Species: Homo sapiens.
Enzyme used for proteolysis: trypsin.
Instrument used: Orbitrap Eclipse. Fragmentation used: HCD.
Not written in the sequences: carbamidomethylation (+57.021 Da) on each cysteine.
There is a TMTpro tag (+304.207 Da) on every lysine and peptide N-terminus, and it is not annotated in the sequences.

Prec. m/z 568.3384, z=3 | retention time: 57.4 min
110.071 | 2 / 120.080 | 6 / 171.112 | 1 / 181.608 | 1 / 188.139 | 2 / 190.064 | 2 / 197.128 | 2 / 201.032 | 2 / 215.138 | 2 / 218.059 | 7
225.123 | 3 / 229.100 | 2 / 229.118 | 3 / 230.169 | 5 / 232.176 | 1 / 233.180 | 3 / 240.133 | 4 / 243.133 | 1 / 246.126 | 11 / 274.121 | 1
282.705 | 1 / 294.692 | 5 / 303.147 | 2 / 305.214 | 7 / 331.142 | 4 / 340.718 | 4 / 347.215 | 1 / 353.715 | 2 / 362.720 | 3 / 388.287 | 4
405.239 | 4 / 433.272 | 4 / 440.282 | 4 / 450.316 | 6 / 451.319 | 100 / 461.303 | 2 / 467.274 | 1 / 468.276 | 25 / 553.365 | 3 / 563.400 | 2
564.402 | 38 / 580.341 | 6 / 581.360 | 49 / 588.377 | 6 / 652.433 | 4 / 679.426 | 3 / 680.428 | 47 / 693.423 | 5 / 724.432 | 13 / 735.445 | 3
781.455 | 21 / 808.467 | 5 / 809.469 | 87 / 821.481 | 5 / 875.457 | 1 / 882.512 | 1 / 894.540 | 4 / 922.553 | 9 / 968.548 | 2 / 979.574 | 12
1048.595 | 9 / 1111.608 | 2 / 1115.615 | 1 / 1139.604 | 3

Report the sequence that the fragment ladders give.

For precursor m/z 568.3384 and charge 3+: neutral mass 1701.993 Da.

Take water plus a proton (19.018) as the start and read the y series from the C-terminus:
y1 451.319: +432.301 = K(+304.21)
y2 588.377: +137.058 = H
y3 735.445: +147.068 = F
y4 882.512: +147.067 = F
From the final y ion to the whole peptide (MH+): 820.49 = residues not identified by this step

b ions, from the N-terminus, starting at a proton (1.007):
b1 433.272: +432.265 = Q with the terminal +304.21
b2 580.341: +147.069 = F
b3 693.423: +113.082 = L/I
b4 821.481: +128.058 = Q
b5 968.548: +147.067 = F
b6 1115.615: +147.067 = F
Beyond the last b ion, up to the whole peptide (MH+, less water): 569.38 = a gap (could be H + K(+304.21), in either order)

Match = QFLQFFHK, mass (calc.) = 1701.985 Da. The mass differences alone cannot distinguish L from I.

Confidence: 90%
Fragment ions: y1 (451.319), whole tag (305.214), b2 (580.341), immonium F (120.080), y2 (588.377), b4 (821.481), y2^2 (294.692), b3 (693.423), b1 (433.272), y3 (735.445), b5 (968.548), immonium H (110.071), y4 (882.512), b6 (1115.615)
Apparently also in the isolation window: YLVELGCIK (3+, m/z 568.34): y2 (564.402), b2 (581.360), b3 (680.428), y3 (724.432), y4 (781.455), b4 (809.469), y5 (894.540), b5 (922.553), b6 (979.574), b7 (1139.604)